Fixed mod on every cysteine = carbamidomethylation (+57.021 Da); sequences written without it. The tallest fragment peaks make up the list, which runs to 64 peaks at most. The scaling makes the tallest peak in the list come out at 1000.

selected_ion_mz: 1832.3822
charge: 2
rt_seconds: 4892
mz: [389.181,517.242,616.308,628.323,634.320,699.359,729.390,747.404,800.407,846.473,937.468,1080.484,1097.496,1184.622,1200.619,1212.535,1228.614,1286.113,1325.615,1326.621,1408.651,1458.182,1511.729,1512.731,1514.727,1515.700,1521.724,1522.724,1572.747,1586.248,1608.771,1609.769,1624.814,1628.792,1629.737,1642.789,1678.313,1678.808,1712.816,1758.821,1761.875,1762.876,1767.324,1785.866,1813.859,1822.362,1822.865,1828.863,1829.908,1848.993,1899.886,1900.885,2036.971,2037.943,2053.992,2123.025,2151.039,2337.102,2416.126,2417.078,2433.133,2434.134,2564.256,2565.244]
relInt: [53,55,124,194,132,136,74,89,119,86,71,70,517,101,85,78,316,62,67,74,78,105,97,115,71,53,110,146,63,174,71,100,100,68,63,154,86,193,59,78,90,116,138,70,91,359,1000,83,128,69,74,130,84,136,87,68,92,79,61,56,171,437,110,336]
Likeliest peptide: SFTAQVIVMNHPGEIHAGYSPVLDCHTAHIACK picked at isotope +3
Estimated confidence: 0.55
Could also be: SFTAQVIVMN(+0.98)HPGEIHAGYSPVLDCHTAHIACK picked at isotope +2 (0.40)
A deamidated peptide is hard to tell from a heavier isotope of the unmodified one.
Annotation under the best match: {"precursor-NH3++ M+1": 1822.865, "y9+": 1097.496, "y22+ M+1": 2434.134, "precursor-NH3++": 1822.362, "b24+ M+1": 2565.244, "b11+": 1228.614, "y5+": 628.323, "y22+": 2433.133, "y13+ M+1": 1522.724, "y6+": 699.359, "b6+": 634.320, "y17+ M+1": 1900.885, "b6-H2O+": 616.308, "y7+": 800.407, "b16+ M+1": 1762.876, "b14+ M+1": 1512.731, "b24+": 2564.256, "y13+": 1521.724, "b15+": 1624.814, "y14+ M+1": 1609.769, "b14+": 1511.729, "b16+": 1761.875, "b7+": 747.404, "b8+": 846.473, "a11+": 1200.619, "y16+": 1828.863, "y10+": 1212.535, "y11+ M+1": 1326.621, "y17+": 1899.886, "b7-H2O+": 729.390, "y8+": 937.468, "y14+": 1608.771, "y9-NH3+": 1080.484, "b20-NH3+": 2123.025, "y11+": 1325.615, "y22-NH3+": 2416.126, "b5-H2O+": 517.242, "b4-H2O+": 389.181}

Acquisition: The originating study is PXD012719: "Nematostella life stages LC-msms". Organism of origin: Nematostella vectensis. The digest was prepared with trypsin. Instrument: Q Exactive; fragmentation: HCD.